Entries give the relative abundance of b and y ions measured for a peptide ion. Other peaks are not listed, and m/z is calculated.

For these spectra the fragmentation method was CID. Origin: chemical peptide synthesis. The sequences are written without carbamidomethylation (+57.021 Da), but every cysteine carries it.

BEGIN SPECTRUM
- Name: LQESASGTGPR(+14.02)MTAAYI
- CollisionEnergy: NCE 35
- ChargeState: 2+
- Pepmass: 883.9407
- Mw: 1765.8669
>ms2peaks
295.165 = 7 y2
366.202 = 2 y3
371.193 = 6 b3
437.239 = 2 y4
458.225 = 2 b4
529.262 = 5 b5
538.287 = 2 y5
616.294 = 6 b6
655.332 = 3 y13++
665.825 = 3 b13++
669.328 = 1 y6
673.315 = 5 b7
701.343 = 14 b14++
736.862 = 53 b15++
763.369 = 12 y15++
774.363 = 12 b8
818.393 = 100 b16++
827.399 = 8 y16++
831.384 = 5 b9
839.444 = 3 y7
936.497 = 14 y8
993.519 = 30 y9
1094.566 = 7 y10
1098.554 = 4 b11
1151.588 = 22 y11
1229.594 = 9 b12
1238.620 = 21 y12
1309.657 = 8 y13
1330.642 = 15 b13
1396.689 = 9 y14
1401.679 = 8 b14
1472.716 = 17 b15
1525.732 = 9 y15
END SPECTRUM

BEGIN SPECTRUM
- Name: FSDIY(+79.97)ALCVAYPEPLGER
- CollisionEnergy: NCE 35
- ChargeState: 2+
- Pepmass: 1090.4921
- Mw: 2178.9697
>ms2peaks
361.183 = 2 y3
571.320 = 11 y5
700.362 = 3 y6
702.353 = 1 y12++
706.248 = 3 b5
777.286 = 4 b6
797.415 = 100 y7
859.386 = 1 y14++
890.370 = 9 b7
915.928 = 4 y15++
960.479 = 70 y8
1016.958 = 5 y17++
1031.516 = 34 y9
1050.400 = 15 b8
1130.584 = 16 y10
1149.469 = 17 b9
1220.506 = 38 b10
1290.615 = 18 y11
1383.569 = 55 b11
1403.699 = 7 y12
1474.736 = 8 y13
1609.664 = 6 b13
1717.766 = 3 y14
1819.801 = 3 b15
END SPECTRUM

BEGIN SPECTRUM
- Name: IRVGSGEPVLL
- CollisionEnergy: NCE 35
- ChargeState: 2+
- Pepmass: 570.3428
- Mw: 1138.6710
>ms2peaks
245.186 = 12 y2
270.192 = 2 b2
398.719 = 3 b8++
441.307 = 19 y4
448.253 = 27 b9++
504.795 = 100 b10++
513.314 = 3 b5
699.378 = 27 b7
870.493 = 4 y9
895.500 = 47 b9
1008.584 = 6 b10
END SPECTRUM

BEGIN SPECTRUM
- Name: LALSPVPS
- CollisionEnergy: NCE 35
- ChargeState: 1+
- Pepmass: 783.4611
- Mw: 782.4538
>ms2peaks
385.245 = 6 b4
399.224 = 21 y4
482.297 = 4 b5
486.256 = 9 y5
581.366 = 100 b6
599.340 = 5 y6
678.419 = 4 b7
END SPECTRUM

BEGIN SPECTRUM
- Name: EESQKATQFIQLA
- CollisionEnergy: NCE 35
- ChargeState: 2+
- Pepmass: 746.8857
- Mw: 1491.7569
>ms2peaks
331.198 = 13 y3
444.282 = 5 y4
451.714 = 1 b8++
474.183 = 4 b4
510.298 = 1 y9++
525.249 = 4 b9++
574.327 = 8 y10++
581.791 = 12 b10++
591.350 = 13 y5
602.278 = 8 b5
617.843 = 6 y11++
645.820 = 53 b11++
673.315 = 12 b6
682.364 = 5 y12++
702.362 = 100 b12++
719.409 = 19 y6
774.363 = 9 b7
820.456 = 6 y7
891.493 = 3 y8
902.421 = 18 b8
1019.588 = 4 y9
1049.490 = 12 b9
1147.647 = 1 y10
1162.574 = 35 b10
1234.679 = 3 y11
1290.632 = 7 b11
END SPECTRUM

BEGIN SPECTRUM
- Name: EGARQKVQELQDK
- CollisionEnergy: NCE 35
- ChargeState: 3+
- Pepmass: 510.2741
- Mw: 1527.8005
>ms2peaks
147.113 = 4 y1
195.603 = 1 y3++
258.108 = 17 b3
271.638 = 3 b5++
335.685 = 12 b6++
385.219 = 2 b7++
390.198 = 1 y3
414.210 = 1 b4
430.230 = 3 y7++
449.249 = 15 b8++
494.277 = 5 y8++
503.282 = 23 y4
513.770 = 5 b9++
542.268 = 9 b5
558.306 = 4 y9++
570.312 = 3 b10++
632.325 = 5 y5
634.341 = 3 b11++
636.357 = 2 y10++
670.363 = 7 b6
671.875 = 1 y11++
691.855 = 100 b12++
700.386 = 24 y12++
859.452 = 9 y7
897.490 = 2 b8
987.547 = 3 y8
1026.533 = 4 b9
END SPECTRUM